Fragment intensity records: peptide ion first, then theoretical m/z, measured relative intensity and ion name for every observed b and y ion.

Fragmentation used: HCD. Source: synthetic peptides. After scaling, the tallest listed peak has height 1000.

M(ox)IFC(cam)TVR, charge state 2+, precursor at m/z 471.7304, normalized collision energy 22
m/z 175.119 intensiteit 52 (y1)
m/z 261.127 intensiteit 282 (b2)
m/z 274.187 intensiteit 33 (y2)
m/z 341.671 intensiteit 49 (y5 2+)
m/z 375.235 intensiteit 96 (y3)
m/z 398.213 intensiteit 4 (y6 2+)
m/z 408.195 intensiteit 97 (b3)
m/z 535.266 intensiteit 246 (y4)
m/z 568.226 intensiteit 11 (b4)
m/z 669.273 intensiteit 5 (b5)
m/z 682.334 intensiteit 1000 (y5)
m/z 768.342 intensiteit 5 (b6)
m/z 795.418 intensiteit 73 (y6)

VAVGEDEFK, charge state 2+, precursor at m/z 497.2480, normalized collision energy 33
m/z 147.113 intensiteit 127 (y1)
m/z 171.113 intensiteit 954 (b2)
m/z 270.181 intensiteit 47 (b3)
m/z 294.181 intensiteit 229 (y2)
m/z 327.203 intensiteit 10 (b4)
m/z 412.195 intensiteit 120 (y7 2+)
m/z 423.224 intensiteit 93 (y3)
m/z 447.714 intensiteit 14 (y8 2+)
m/z 456.245 intensiteit 13 (b5)
m/z 538.251 intensiteit 139 (y4)
m/z 667.293 intensiteit 93 (y5)
m/z 724.315 intensiteit 1000 (y6)
m/z 823.383 intensiteit 941 (y7)
m/z 894.420 intensiteit 446 (y8)

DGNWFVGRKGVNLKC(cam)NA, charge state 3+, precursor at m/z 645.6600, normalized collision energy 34
m/z 173.056 intensiteit 460 (b2)
m/z 204.098 intensiteit 192 (y2)
m/z 287.099 intensiteit 1000 (b3)
m/z 364.129 intensiteit 478 (y3)
m/z 473.178 intensiteit 167 (b4)
m/z 492.223 intensiteit 229 (y4)
m/z 559.281 intensiteit 33 (b10 2+)
m/z 580.322 intensiteit 40 (y10 2+)
m/z 605.308 intensiteit 114 (y5)
m/z 608.833 intensiteit 414 (y11 2+)
m/z 620.246 intensiteit 45 (b5)
m/z 658.367 intensiteit 544 (y12 2+)
m/z 719.350 intensiteit 90 (y6)
m/z 722.378 intensiteit 55 (b13 2+)
m/z 731.901 intensiteit 701 (y13 2+)
m/z 786.426 intensiteit 71 (b14 2+)
m/z 818.419 intensiteit 45 (y7)
m/z 824.941 intensiteit 177 (y14 2+)
m/z 866.441 intensiteit 30 (b15 2+)
m/z 875.440 intensiteit 31 (y8)
m/z 881.962 intensiteit 25 (y15 2+)
m/z 1003.535 intensiteit 20 (y9)
m/z 1216.658 intensiteit 16 (y11)

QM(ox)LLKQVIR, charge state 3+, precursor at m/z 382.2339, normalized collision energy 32
m/z 144.605 intensiteit 6 (y2 2+)
m/z 175.119 intensiteit 749 (y1)
m/z 194.139 intensiteit 9 (y3 2+)
m/z 258.169 intensiteit 11 (y4 2+)
m/z 276.101 intensiteit 91 (b2)
m/z 288.203 intensiteit 594 (y2)
m/z 322.216 intensiteit 214 (y5 2+)
m/z 378.758 intensiteit 109 (y6 2+)
m/z 387.271 intensiteit 796 (y3)
m/z 389.185 intensiteit 48 (b3)
m/z 435.300 intensiteit 71 (y7 2+)
m/z 508.818 intensiteit 17 (y8 2+)
m/z 515.330 intensiteit 1000 (y4)
m/z 630.364 intensiteit 26 (b5)
m/z 643.425 intensiteit 381 (y5)
m/z 756.509 intensiteit 112 (y6)
m/z 869.593 intensiteit 11 (y7)